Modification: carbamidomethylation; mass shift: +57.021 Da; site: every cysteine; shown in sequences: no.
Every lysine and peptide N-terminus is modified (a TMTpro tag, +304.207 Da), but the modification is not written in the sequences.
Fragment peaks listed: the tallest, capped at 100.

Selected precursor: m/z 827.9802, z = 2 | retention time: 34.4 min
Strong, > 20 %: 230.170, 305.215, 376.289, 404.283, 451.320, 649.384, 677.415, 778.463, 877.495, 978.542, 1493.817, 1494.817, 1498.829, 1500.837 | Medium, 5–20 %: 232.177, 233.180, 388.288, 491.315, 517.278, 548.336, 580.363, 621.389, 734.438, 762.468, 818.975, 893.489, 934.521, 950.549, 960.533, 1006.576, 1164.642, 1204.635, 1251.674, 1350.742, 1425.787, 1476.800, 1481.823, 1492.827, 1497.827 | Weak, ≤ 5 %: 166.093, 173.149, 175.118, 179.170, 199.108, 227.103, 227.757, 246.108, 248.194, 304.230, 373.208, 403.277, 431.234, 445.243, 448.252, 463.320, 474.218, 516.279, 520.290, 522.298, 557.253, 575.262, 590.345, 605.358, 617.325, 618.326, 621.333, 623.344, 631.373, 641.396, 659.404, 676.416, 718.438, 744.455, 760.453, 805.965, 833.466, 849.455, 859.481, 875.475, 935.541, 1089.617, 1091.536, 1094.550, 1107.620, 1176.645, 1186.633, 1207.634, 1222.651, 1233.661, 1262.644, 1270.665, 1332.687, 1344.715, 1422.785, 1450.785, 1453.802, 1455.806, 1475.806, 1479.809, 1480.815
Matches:
#1 VSGTLDTPEK, almost certain
Mods: only the fixed ones
Formula: C60[13C]14H125N13[15N]4O24
Precursor mass error: +1.4 ppm
Backbone bonds with an ion: 9 of 9
Protein match: MKI67 FHA domain-interacting nucleolar phosphoprotein (NIFK, Q9BYG3)
Species: Homo sapiens
Observed mass: 1653.946 Da
Peak labels: 677.42 [y3] | 877.50 [b6] | 778.46 [y4] | 404.28 [b1] | 451.32 [y1] | 978.54 [b7] | 305.22 [intact tag] | 376.29 [a1] | 649.38 [b4] | 1251.67 [y9] | 491.32 [b2] | 893.49 [y5] | 762.47 [b5] | 548.34 [b3] | 621.39 [a4] | 1006.58 [y6] | 1204.64 [b9] | 1164.64 [y8] | 950.55 [a7] | 818.98 [p-H2O²⁺] | 960.53 [b7-H2O] | 580.36 [y2] | 859.48 [b6-H2O] | 631.37 [b4-H2O] | 1233.66 [y9-H2O] | 744.46 [b5-H2O] | 760.45 [y4-H2O] | 1107.62 [y7] | 875.48 [y5-H2O] | 1176.65 [a9] | 659.40 [y3-H2O] | 1089.62 [y7-H2O] | 227.10 [PE internal] | 463.32 [a2] | 1186.63 [b9-H2O] | 199.11 [TP internal] | 246.11 [SGT internal]

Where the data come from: Source species: Homo sapiens. The sample: material: cells. The peptides come from proteins digested with trypsin. Fragmentation by HCD.